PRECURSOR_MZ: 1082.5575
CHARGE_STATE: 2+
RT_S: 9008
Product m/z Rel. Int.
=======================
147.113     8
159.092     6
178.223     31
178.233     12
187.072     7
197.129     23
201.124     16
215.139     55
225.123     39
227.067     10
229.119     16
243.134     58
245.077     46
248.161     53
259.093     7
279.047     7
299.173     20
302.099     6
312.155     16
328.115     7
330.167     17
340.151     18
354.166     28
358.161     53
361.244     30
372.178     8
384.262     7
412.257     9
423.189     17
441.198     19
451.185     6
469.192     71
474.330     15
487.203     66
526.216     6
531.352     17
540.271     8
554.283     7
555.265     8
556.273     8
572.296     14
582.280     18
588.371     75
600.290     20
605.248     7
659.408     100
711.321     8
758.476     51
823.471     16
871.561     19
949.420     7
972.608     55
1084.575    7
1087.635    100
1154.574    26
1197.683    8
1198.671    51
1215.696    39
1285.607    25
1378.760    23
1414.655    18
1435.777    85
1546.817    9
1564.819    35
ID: ELEDLEGYQN[Deamidated]TIVAGGLITK
Conf.: 0.99
Formula: C95H154N22O35
Monoisotopic mass: 2163.0947 Da
Mass error: +2.7 ppm
Explained intensity: 83%
Bonds covered: 18 of 19
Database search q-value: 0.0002
Source protein: Pre-mRNA-processing factor 40 homolog A (Prpf40a, Q9R1C7)
Position in protein: 214-233
Species: Mus musculus
Measured neutral mass: 2163.100 Da
Order taken from the database: E1-L2
Annotation: y1 147.113, int(EG) 187.072, int(DL-CO) 201.124, a2 215.139, b2-H2O 225.123, int(ED-H2O) 227.067, int(DL) 229.119, b2 243.134, int(ED) 245.077, y2 248.161, int(AGGL) 299.173, int(N[Deamidated]TI-H2O) 312.155, int(N[Deamidated]TI) 330.167, int(LED-H2O) 340.151, b3-H2O 354.166, int(LED) 358.161, y3 361.244, b3 372.178, b4-H2O 469.192, y4 474.330, b4 487.203, y5 531.352, a5 572.296, b5-H2O 582.280, y6 588.371, b5 600.290, y7 659.408, b6-H2O 711.321, y8 758.476, y9 871.561, b8 949.420, y10 972.608, y11 1087.635, y12-H2O 1197.683, y12-NH3 1198.671, y12 1215.696, y13 1378.760, y14 1435.777, y15-H2O 1546.817, y15 1564.819

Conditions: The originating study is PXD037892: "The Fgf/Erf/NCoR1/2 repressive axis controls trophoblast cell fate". This sample is of Mus musculus origin. Sample conditions: strain: TSGFP trophoblast stem cell line; material: trophoblast stem cells; genotype: Tbl1x-3xFlag overexpression; treatment: PD0325901; dose: 3 µM; extract: anti-FLAG co-immunoprecipitation of nuclear extract, on-bead digest; method: Orbitrap Fusion Lumos. Digestion: trypsin. For these spectra the fragmentation method was HCD.